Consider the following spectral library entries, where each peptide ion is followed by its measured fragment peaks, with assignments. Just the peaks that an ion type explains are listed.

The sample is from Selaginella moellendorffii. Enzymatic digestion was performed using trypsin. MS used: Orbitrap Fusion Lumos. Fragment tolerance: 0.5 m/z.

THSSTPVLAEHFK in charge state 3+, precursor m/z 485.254
m/z = 239.28 | rel = 12 | ion = b2
m/z = 294.40 | rel = 9 | ion = y2
m/z = 306.41 | rel = 28 | ion = b6++
m/z = 372.72 | rel = 35 | ion = y6++
m/z = 412.60 | rel = 25 | ion = b8++
m/z = 431.47 | rel = 9 | ion = y3
m/z = 470.83 | rel = 52 | ion = y8++
m/z = 496.42 | rel = 20 | ion = b5-H2O
m/z = 514.43 | rel = 25 | ion = b5
m/z = 515.40 | rel = 11 | ion = b5 M+1
m/z = 560.46 | rel = 28 | ion = y4
m/z = 581.07 | rel = 23 | ion = b11++
m/z = 608.69 | rel = 100 | ion = y11++
m/z = 631.53 | rel = 79 | ion = y5
m/z = 632.49 | rel = 31 | ion = y5 M+1
m/z = 654.70 | rel = 21 | ion = b12++
m/z = 710.53 | rel = 56 | ion = b7
m/z = 711.52 | rel = 23 | ion = b7 M+1
m/z = 744.60 | rel = 97 | ion = y6
m/z = 745.57 | rel = 41 | ion = y6 M+1
m/z = 823.67 | rel = 10 | ion = b8
Certainty: 99%

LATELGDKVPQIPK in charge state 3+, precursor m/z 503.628
m/z = 185.18 | rel = 8 | ion = b2
m/z = 485.43 | rel = 10 | ion = y4
m/z = 497.81 | rel = 16 | ion = p-H2O+++
m/z = 528.45 | rel = 2 | ion = b5
m/z = 548.02 | rel = 11 | ion = y10++
m/z = 582.52 | rel = 23 | ion = y5
m/z = 583.54 | rel = 8 | ion = y5 M+1
m/z = 663.18 | rel = 100 | ion = y12++
m/z = 689.71 | rel = 16 | ion = y13-H2O++
m/z = 698.80 | rel = 22 | ion = y13++
m/z = 828.57 | rel = 7 | ion = b8
m/z = 829.56 | rel = 3 | ion = b8 M+1
m/z = 927.68 | rel = 3 | ion = b9
Certainty: 99%

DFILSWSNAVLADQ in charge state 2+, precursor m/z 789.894
m/z = 262.20 | rel = 16 | ion = y2
m/z = 333.33 | rel = 15 | ion = y3
m/z = 376.29 | rel = 8 | ion = b3
m/z = 446.39 | rel = 44 | ion = y4
m/z = 545.53 | rel = 10 | ion = y5
m/z = 576.49 | rel = 17 | ion = b5
m/z = 730.58 | rel = 12 | ion = y7
m/z = 744.52 | rel = 25 | ion = b6-H2O
m/z = 745.67 | rel = 8 | ion = b6-H2O M+1
m/z = 762.53 | rel = 26 | ion = b6
m/z = 817.56 | rel = 41 | ion = y8
m/z = 818.67 | rel = 19 | ion = y8 M+1
m/z = 831.54 | rel = 9 | ion = b7-H2O
m/z = 963.73 | rel = 13 | ion = b8
m/z = 1003.72 | rel = 15 | ion = y9
m/z = 1004.87 | rel = 11 | ion = y9 M+1
m/z = 1034.81 | rel = 19 | ion = b9
m/z = 1073.63 | rel = 8 | ion = y10-NH3
m/z = 1090.78 | rel = 36 | ion = y10
m/z = 1091.74 | rel = 15 | ion = y10 M+1
m/z = 1115.77 | rel = 17 | ion = b10-H2O
m/z = 1133.81 | rel = 75 | ion = b10
m/z = 1134.79 | rel = 25 | ion = b10 M+1
m/z = 1203.98 | rel = 17 | ion = y11
m/z = 1204.89 | rel = 13 | ion = y11 M+1
m/z = 1228.89 | rel = 10 | ion = b11-H2O
m/z = 1246.94 | rel = 41 | ion = b11
m/z = 1247.91 | rel = 24 | ion = b11 M+1
m/z = 1299.95 | rel = 16 | ion = b12-H2O or y12-NH3
m/z = 1317.92 | rel = 100 | ion = b12
m/z = 1318.97 | rel = 50 | ion = b12 M+1
m/z = 1432.93 | rel = 19 | ion = b13
m/z = 1433.98 | rel = 9 | ion = b13 M+1
Certainty: 99%